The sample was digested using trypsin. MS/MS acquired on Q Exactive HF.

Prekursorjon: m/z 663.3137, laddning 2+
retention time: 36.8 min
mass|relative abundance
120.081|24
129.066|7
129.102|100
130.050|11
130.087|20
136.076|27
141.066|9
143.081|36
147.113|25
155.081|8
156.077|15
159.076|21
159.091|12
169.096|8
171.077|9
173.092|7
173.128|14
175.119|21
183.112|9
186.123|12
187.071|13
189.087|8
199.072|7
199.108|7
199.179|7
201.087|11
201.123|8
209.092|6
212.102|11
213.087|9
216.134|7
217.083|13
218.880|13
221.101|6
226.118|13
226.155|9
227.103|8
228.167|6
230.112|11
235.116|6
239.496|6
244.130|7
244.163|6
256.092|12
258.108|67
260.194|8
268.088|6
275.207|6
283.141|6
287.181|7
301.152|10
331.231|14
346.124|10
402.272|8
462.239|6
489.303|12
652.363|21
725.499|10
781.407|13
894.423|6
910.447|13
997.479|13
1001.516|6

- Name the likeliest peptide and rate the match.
  AADASEEYSAALK (near certain)

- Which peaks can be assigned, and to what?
  y1-H2O+ (129.102); b3+ (258.108); b2+ (143.081); immonium Y (136.076); y1+ (147.113); y6+ (652.363); y1-NH3+ (130.087); y3+ (331.231); y9+ (997.479); y8+ (910.447); y7+ (781.407); y5+ (489.303); a3+ (230.112); int(SEE) (346.124); y4+ (402.272); y2+ (260.194)

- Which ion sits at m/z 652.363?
  m/z 652.363 = y6+; the last 6 residues (YSAALK), charge 1+.

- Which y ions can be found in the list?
  y1, y2, y3, y4, y5, y6, y7, y8 and y9.